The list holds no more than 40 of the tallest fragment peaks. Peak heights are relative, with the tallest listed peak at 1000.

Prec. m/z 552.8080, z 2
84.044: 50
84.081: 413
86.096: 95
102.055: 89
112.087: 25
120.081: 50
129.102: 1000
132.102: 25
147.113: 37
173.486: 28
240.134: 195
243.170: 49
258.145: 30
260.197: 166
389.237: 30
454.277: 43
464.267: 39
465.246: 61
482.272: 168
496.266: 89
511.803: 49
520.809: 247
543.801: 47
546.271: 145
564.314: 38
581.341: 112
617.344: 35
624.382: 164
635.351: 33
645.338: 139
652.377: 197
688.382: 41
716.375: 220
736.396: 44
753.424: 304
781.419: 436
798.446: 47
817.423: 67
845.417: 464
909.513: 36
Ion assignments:
| m/z | ion |
|---|---|
| 132.102 | y1 |
| 260.197 | y2 |
| 389.237 | y3 |
| 688.382 | y6 |
| 546.271 | b4 |
| 645.338 | b5 |
| 716.375 | b6 |
| 845.417 | b7 |
| 243.170 | y2-NH3 |
| 482.272 | b4-CH4SO |
| 581.341 | b5-CH4SO |
| 652.377 | b6-CH4SO |
| 781.419 | b7-CH4SO |
| 909.513 | b8-CH4SO |
| 617.344 | a5 |
| 817.423 | a7 |
| 520.809 | prec-CH4SO^2+ |
| 543.801 | prec-H2O^2+ |
| 84.044 | immonium E-H2O |
| 84.081 | immonium K-NH3 |
| 86.096 | immonium L/I |
| 102.055 | immonium E |
| 112.087 | immonium R-NH3 |
Assignment: RM[Oxidation]LEVAEKL, 98%
Molecular formula: C47H85N13O15S
Calculated monoisotopic mass: 1103.6009 Da
Mass error: +0.5 ppm
Share of listed intensity explained: 59%
Bond coverage: 6 of 8
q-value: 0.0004
From protein: GDNF-inducible zinc finger protein 1 (GZF1, Q9H116)
Residues: 108-116
Protein's organism: Homo sapiens
Residues whose order the peaks leave open: R1-L3

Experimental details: The biological material was derived from Homo sapiens. Experimental condition: run type: fraction series; strain: SK-N-MC expressing HLA-A*02:01; material: cells; health: Ewing sarcoma; treatment: interferon gamma; dose: 100 IU/mL; time: 24 h; extract: HLA class I peptides (bb7.2 immunoprecipitation); fraction: 10. A protease was not used on the sample before the peptides were measured. Spectra were acquired by HCD fragmentation; the instrument was Orbitrap Fusion.